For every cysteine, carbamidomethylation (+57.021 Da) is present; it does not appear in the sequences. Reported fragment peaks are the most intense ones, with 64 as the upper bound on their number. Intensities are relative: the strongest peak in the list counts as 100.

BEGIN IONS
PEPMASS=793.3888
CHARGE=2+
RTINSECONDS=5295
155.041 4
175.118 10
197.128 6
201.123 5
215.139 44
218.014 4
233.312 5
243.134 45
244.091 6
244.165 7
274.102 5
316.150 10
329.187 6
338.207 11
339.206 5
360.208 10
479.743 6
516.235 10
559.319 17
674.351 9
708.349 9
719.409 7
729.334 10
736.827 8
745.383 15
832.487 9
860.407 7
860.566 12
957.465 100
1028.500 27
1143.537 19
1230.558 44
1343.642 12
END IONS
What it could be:
1. EIISDAPDADGEVVR, probability 99%
Theoretical neutral mass: 1584.7631 Da
Error: -0.1 ppm
Explained intensity: 78%
Bonds covered: 10 of 14
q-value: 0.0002
Protein match: Dihydroxy-acid dehydratase (ilvD, O67009)
Position in protein: 349-363
Observed mass: 1584.763 Da
Peptide ends: one end was not made by the enzyme
Residues the ladder does not order: E1-I2, G11-V14
What each peak is: 175.118 y1, 201.123 int(IS), 215.139 a2, 243.134 b2, 244.091 int(ADG), 274.102 int(SDA), 316.150 int(ISD), 338.207 b3-H2O, 559.319 y5, 674.351 y6, 708.349 b7-H2O, 745.383 y7, 860.407 y8, 957.465 y9, 1028.500 y10, 1143.537 y11, 1230.558 y12, 1343.642 y13

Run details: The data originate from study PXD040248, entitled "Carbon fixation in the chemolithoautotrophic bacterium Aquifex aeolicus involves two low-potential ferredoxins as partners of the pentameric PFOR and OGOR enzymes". The material is from Aquifex aeolicus. The sample: strain: VF5; material: cells; medium: SME mineral medium with thiosulfate under H2/CO2; time: late exponential phase; extract: total protein extract (5% SDS), S-Trap digestion. Digest: trypsin. Which instrument and fragmentation? Q Exactive and HCD.